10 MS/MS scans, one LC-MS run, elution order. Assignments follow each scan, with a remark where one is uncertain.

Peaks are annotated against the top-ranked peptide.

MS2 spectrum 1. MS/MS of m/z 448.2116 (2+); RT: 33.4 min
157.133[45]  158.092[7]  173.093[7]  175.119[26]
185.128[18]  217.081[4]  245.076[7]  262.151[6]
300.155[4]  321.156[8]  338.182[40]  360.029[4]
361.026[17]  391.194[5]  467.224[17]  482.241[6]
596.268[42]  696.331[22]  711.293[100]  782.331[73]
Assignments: y1 +R (175.119); y2 +Y (338.182); y3 +E (467.224); y4 +E (596.268); y5 +D (711.293); y6 +A (782.331); b2 +LA (185.128); b3 +D (300.155); y1-NH3 (158.092); y2-NH3 (321.156); a2 (157.133); DE-CO internal (217.081); DE internal (245.076)
Best hit: LADEEYR
Posterior probability: 0.99
Intensity explained: 85%; Bonds covered: 6 of 6; Observed mass: 894.409 Da; Order not fixed by the main ion series: none

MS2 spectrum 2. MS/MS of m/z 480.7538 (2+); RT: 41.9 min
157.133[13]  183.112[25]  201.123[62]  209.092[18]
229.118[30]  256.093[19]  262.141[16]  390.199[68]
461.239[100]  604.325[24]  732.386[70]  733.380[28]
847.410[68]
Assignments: y2 +DK (262.141); y4 +GA (390.199); y5 +A (461.239); y8 +SAL (732.386); y9 +D (847.410); b2 +LD (229.118); a2 (201.123)
Best hit: LDSALAGADK
Posterior probability: 0.99
Intensity explained: 77%; Bonds covered: 5 of 9; Observed mass: 959.493 Da; Order not fixed by the main ion series: S3-L5, G7-A8, D9-K10

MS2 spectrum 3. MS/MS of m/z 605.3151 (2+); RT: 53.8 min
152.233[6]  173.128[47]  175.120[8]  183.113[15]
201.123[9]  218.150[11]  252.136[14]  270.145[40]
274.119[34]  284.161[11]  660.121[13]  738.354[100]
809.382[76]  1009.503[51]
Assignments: y1 +R (175.120); y7 (738.354); y8 +A (809.382); y10 +SL (1009.503); b2 +VT (201.123); b2-H2O (183.113); b3-H2O (270.145); a2 (173.128)
Best hit: VTSLAGSAYQGR
Posterior probability: 0.90
Intensity explained: 79%; Bonds covered: 4 of 11; Observed mass: 1208.616 Da; Order not fixed by the main ion series: V1-T2, S3-L4, G6-G11

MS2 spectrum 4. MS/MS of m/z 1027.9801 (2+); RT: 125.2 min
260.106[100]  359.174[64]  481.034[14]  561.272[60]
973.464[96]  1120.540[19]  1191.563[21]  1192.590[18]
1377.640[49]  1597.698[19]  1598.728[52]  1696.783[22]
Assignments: y5 (561.272); y9 (973.464); y10 +F (1120.540); y11 +A (1191.563); y13 +GE (1377.640); y15 +GY (1597.698); y16 +V (1696.783); b2 +MQ (260.106); b3 +V (359.174)
Best hit: MQVVGYGEAFPVTDNASNR
Posterior probability: 0.90
Intensity explained: 84%; Bonds covered: 8 of 18; Observed mass: 2053.946 Da; Order not fixed by the main ion series: M1-Q2, G5-Y6, G7-E8, P11-D14, N15-R19

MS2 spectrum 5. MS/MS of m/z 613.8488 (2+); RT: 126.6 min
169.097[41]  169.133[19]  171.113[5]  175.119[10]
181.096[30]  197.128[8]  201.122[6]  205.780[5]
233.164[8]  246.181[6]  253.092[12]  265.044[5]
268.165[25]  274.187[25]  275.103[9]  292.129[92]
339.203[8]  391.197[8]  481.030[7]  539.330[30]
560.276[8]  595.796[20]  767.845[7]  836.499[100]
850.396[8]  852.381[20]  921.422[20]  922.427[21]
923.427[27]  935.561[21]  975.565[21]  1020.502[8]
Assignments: y1 +R (175.119); y5 (539.330); y8 +PTV (836.499); y9 +V (935.561); b2 +YQ (292.129); b3 +V (391.197); b2-NH3 (275.103); VP-CO internal (169.133); GL internal (171.113); VP internal (197.128); TV internal (201.122); PGL internal (268.165)
Best hit: YQVPTVPGLPR
Posterior probability: 0.90
Intensity explained: 52%; Bonds covered: 4 of 10; Observed mass: 1225.683 Da; Order not fixed by the main ion series: Y1-Q2, P4-V6, P7-P10

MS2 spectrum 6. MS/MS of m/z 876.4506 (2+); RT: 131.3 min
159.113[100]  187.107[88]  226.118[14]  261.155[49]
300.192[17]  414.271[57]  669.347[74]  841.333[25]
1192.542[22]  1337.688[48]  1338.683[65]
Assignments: y2 +NK (261.155); y11 (1337.688); y11²⁺ (669.347); b2 +SV (187.107); b3 +L (300.192); a2 (159.113); y11 M+1 (1338.683)
Best hit: SVLDPSFQKDFNLNK
Posterior probability: 0.90
Intensity explained: 79%; Bonds covered: 4 of 14; Observed mass: 1750.887 Da; Order not fixed by the main ion series: S1-V2, P5-L13, N14-K15

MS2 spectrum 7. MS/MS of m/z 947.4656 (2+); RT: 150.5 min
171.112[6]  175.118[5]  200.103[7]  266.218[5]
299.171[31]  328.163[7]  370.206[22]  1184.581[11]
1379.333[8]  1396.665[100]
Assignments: y1 +R (175.118); y10 (1184.581); y12 +PD (1396.665); b2 +AV (171.112); b3 +Q (299.171); b4 +A (370.206); QA internal (200.103); QAQ internal (328.163)
Best hit: AVQAQPDSAQGWYFLGR
Posterior probability: 0.90
Intensity explained: 93%; Bonds covered: 6 of 16; Observed mass: 1892.917 Da; Order not fixed by the main ion series: A1-V2, P6-D7, S8-G16

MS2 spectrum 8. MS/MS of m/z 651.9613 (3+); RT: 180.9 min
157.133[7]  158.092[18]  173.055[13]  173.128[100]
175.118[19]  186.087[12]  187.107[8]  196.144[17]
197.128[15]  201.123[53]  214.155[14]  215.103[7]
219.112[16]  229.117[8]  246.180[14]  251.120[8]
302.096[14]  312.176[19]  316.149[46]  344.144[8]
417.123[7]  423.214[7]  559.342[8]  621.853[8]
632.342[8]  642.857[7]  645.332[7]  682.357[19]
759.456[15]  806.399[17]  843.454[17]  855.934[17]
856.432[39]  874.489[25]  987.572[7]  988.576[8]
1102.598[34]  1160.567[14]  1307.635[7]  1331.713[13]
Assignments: y2 +VK (246.180); y9 (1160.567); y10 +F (1307.635); b2 +DG (173.055); b3 +E (302.096); b4 +D (417.123)
Best hit: DGEDVMFDETFVHWVK
Posterior probability: 0.90
Intensity explained: 10%; Bonds covered: 6 of 15; Observed mass: 1952.862 Da; Order not fixed by the main ion series: D1-G2, V5-M6, D8-W14, V15-K16
Further peaks fit a co-eluting peptide: SLDLDSIIAEVK (2+, m/z 651.86): b2 (201.123); b3 (316.149); y5 (559.342); y7 (759.456); y8 (874.489); y9 (987.572); y10 (1102.598)

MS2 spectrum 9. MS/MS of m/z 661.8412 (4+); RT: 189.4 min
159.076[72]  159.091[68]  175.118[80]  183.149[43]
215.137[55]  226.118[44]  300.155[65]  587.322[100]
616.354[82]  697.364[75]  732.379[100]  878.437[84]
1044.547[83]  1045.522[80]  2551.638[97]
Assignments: y1 +R (175.118); y5 (616.354); y7 +FD (878.437); y18²⁺ (1044.547); b3 +DAI (300.155); a2 (159.076); Imm-W (159.091)
Best hit: DAIAWGNINRPFPADKFDALWAR
Posterior probability: 0.60
Observed mass: 2643.336 Da

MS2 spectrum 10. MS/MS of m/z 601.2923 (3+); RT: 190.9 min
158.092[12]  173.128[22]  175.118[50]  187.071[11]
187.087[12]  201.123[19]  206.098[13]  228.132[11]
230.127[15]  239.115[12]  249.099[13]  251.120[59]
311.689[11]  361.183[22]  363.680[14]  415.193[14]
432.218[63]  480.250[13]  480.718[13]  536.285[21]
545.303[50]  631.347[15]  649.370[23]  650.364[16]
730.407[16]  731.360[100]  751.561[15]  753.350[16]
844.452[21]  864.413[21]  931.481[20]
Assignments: y1 +R (175.118); y3 +GE (361.183); y4 +A (432.218); y5 +L (545.303); y7 +GE (731.360); y8 +L (844.452); y9 +S (931.481); y1-NH3 (158.092); y4-NH3 (415.193); a2 (251.120); SL-CO internal (173.128); GE internal (187.071); SL internal (201.123)
Best hit: MFFGMGSLSLGELAGER
Posterior probability: 0.90
Intensity explained: 63%; Bonds covered: 7 of 16; Observed mass: 1800.855 Da; Order not fixed by the main ion series: M1-L8, G11-E12, G15-E16

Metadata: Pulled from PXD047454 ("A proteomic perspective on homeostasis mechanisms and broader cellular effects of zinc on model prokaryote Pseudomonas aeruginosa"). Sample organism: Pseudomonas aeruginosa PAO1. Cell pellets lysed in HEPES/SDS, benzonase, DTT/iodoacetamide, magnetic bead (SP3-like) clean-up, trypsin digestion; C18 nanoLC 240-min gradient on Q Exactive, DDA top10 and DIA 24 m/z windows. The proteins were cleaved with trypsin. The measurements were made on Q Exactive.